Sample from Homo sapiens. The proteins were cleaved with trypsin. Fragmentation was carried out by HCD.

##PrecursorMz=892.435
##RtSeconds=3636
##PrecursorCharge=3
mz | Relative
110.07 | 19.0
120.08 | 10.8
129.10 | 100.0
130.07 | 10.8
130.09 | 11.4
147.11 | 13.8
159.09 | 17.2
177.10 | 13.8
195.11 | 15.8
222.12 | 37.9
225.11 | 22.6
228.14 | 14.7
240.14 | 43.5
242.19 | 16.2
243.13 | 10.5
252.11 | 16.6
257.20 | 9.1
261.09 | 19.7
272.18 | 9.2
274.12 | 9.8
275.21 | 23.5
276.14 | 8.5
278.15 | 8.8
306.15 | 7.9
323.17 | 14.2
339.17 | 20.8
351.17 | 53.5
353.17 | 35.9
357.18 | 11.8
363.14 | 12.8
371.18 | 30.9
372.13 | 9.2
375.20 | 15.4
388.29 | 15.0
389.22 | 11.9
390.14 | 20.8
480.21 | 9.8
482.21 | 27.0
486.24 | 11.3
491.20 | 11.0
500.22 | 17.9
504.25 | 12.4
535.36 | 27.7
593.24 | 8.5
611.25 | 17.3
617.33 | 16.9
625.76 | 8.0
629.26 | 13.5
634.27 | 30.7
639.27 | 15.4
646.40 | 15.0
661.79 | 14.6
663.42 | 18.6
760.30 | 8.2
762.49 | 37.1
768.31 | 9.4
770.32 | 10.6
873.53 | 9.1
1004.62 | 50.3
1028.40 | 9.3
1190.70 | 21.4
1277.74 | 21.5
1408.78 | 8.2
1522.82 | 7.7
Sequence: [Gln->pyro-Glu]-QKMEEMQQHNMSWIEVQFLKK (prob. 99%)
Backbone bonds with an ion: 16 of 20; Taxon: Homo sapiens; Measured neutral mass: 2674.283 Da; Order taken from the database: Q1-K2, Q7-H9, I14-E15
Peak annotations: imm(H) (110.07) | imm(F) (120.08) | y1-H2O (129.10) | y1-NH3 (130.09) | y1 (147.11) | imm(W) (159.09) | b2-H2O (222.12) | internal-VQ (228.14) | b2 (240.14) | internal-LK (242.19) | internal-IE (243.13) | internal-HN (252.11) | y2-H2O (257.20) | internal-ME (261.09) | internal-SW (274.12) | y2 (275.21) | internal-QF (276.14) | internal-EVQ-H2O (339.17) | b3-H2O (353.17) | internal-EVQ (357.18) | b3 (371.18) | internal-MEE-H2O (372.13) | internal-VQF (375.20) | y3 (388.29) | internal-QFL (389.22) | internal-MEE (390.14) | b4-H2O (482.21) | b4 (500.22) | internal-EVQF (504.25) | y4 (535.36) | b5-H2O (611.25) | b10-NH3++ (625.76) | b5 (629.26) | b10++ (634.27) | y5-NH3 (646.40) | y5 (663.42) | b6 (760.30) | y6 (762.49) | y7-H2O (873.53) | y8 (1004.62) | y9 (1190.70) | y10 (1277.74) | y11 (1408.78) | y12 (1522.82)